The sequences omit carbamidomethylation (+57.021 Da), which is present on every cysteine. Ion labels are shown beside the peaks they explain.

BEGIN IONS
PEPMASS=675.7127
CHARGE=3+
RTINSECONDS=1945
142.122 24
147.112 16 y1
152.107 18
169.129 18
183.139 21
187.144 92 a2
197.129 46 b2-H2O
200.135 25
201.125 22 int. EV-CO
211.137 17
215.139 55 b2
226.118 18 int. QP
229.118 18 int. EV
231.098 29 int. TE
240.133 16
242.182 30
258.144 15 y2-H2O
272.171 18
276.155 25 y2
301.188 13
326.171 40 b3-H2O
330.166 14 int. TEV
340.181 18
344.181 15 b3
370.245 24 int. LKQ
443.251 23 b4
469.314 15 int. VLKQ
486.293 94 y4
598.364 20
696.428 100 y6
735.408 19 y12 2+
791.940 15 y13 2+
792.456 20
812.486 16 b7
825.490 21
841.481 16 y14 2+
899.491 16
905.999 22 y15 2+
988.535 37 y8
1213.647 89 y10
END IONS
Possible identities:
#1 LTEVLKQPQYEPLPIEK (0.99)
Precursor error: -1.5 ppm; Residues the ladder does not order: L1-T2, K6-Q7, P8-Q9, Y10-E11, P12-L13, P14-I15

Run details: The sample material stems from Musa AAB Group. Conditions of this sample: material: fruit pulp; extract: phenol extraction, ammonium acetate precipitation, tryptic digest. Proteolysis: trypsin. For these measurements the instrument was Q Exactive.